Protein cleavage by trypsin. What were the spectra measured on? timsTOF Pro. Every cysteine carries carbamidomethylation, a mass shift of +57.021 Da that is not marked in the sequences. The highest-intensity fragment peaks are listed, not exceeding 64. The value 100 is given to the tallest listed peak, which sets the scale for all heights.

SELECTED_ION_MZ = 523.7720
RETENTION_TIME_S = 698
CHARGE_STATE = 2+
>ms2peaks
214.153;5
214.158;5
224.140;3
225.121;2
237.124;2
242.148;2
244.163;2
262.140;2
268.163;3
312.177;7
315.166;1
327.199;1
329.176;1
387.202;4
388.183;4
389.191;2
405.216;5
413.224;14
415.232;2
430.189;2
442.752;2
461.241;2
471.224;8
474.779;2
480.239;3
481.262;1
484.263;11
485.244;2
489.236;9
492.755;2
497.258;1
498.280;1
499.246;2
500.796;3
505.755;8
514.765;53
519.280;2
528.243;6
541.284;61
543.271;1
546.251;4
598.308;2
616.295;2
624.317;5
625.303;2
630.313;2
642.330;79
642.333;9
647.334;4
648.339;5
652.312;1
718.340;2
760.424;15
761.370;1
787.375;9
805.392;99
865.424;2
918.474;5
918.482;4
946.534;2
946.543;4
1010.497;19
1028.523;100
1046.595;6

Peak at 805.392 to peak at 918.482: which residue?
gap=113.090; residue=leucine or isoleucine (L/I); residue mass=113.084

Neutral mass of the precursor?
1045.529 Da, which is the difference m/z − 1.00728 multiplied by 2.

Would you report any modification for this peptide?
The answer is no.

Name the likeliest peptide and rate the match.
QLYTGATHR
ID confidence: confident, 99%

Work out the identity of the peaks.
805.392 [y7]; 541.284 [y5]; 514.765 [p-H2O++]; 413.224 [y3]; 484.263 [y4]; 787.375 [y7-H2O]; 489.236 [b4-NH3]; 642.333 [y6]; 312.177 [y2]; 624.317 [y6-H2O]; 214.153 [a2]; 405.216 [b3]; 388.183 [b3-NH3]; 387.202 [b3-H2O]; 546.251 [b5-NH3]; 918.482 [y8]; 224.140 [b2-H2O]; 262.140 [y5-H2O++]; 242.148 [b2]; 625.303 [y6-NH3]; 225.121 [b2-NH3]; 718.340 [b7-NH3]

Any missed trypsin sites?
No, none.